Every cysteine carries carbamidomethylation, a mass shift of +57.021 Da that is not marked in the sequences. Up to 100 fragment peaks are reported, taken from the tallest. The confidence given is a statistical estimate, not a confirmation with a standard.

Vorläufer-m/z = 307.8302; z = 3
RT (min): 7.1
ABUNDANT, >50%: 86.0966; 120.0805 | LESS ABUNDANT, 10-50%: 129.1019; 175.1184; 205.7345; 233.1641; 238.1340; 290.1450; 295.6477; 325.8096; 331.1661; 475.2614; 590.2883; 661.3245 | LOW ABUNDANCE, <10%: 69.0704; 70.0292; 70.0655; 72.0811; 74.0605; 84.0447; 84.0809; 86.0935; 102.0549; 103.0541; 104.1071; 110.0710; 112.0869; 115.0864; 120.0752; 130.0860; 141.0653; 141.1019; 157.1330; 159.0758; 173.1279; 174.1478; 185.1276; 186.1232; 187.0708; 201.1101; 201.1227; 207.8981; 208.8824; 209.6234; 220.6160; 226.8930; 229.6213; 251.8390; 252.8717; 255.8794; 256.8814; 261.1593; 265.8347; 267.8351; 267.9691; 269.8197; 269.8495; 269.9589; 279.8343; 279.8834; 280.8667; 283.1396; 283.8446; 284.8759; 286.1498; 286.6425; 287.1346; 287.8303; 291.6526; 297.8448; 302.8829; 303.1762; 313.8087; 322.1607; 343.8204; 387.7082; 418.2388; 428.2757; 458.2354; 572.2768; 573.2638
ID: FIADGKDR, 99%
Modified residues: none | Calculated monoisotopic mass: 920.4716 Da | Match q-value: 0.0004 | From protein: Titin (Ttn, A2ASS6) | Location: 12955-12962
Marked peaks: [(175.1184, "y1+"), (290.1450, "y2+"), (418.2388, "y3+"), (209.6234, "y3++"), (475.2614, "y4+"), (238.1340, "y4++"), (590.2883, "y5+"), (295.6477, "y5++"), (661.3245, "y6+"), (331.1661, "y6++"), (387.7082, "y7++"), (261.1593, "b2+"), (201.1101, "y3-NH3++"), (458.2354, "y4-NH3+"), (229.6213, "y4-NH3++"), (572.2768, "y5-H2O+"), (573.2638, "y5-NH3+"), (286.6425, "y5-H2O++"), (287.1346, "y5-NH3++"), (322.1607, "y6-H2O++"), (233.1641, "a2+"), (157.1330, "int IA-CO"), (159.0758, "int AD-CO"), (185.1276, "int IA"), (186.1232, "int GK"), (187.0708, "int AD"), (84.0809, "immonium K-NH3"), (86.0966, "immonium L/I"), (112.0869, "immonium R-NH3"), (120.0805, "immonium F")]

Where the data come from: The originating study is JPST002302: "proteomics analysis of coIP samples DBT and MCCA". Material from Mus musculus was analysed. Heart lysates in RIPA buffer immunoprecipitated with anti-DBT, anti-MCCA or IgG on protein G beads; tryptic peptides analysed label-free by nanoLC C18 on Q Exactive HF, positive ESI, data-dependent acquisition. The enzyme used for digestion was trypsin. Tandem mass spectra were obtained by HCD.